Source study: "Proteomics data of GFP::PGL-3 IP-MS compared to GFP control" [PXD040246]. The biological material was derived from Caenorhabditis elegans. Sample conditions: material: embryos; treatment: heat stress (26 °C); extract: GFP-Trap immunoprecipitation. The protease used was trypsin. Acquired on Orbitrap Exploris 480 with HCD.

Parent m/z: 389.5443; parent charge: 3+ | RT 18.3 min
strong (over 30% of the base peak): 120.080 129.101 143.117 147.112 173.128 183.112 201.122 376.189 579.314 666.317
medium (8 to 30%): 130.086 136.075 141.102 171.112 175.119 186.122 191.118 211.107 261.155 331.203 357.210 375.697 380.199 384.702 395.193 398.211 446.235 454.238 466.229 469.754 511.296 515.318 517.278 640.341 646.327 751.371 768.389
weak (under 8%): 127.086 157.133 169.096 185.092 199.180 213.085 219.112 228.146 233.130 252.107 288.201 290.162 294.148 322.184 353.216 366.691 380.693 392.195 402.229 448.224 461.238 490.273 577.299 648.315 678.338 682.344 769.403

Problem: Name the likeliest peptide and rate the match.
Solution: EVGIQEIHNK
Confidence: near certain

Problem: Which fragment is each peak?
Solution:
147.112  y1
261.155  y2
398.211  y3
511.296  y4
640.341  y5
768.389  y6
384.702  y6++
469.754  y8++
769.403  b7
129.101  y1-H2O
130.086  y1-NH3
751.371  y6-NH3
375.697  y6-H2O++
376.189  y6-NH3++
461.238  y8-NH3++
211.107  b2-H2O
201.122  a2

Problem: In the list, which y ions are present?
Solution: y1, y2, y3, y4, y5, y6 and y8.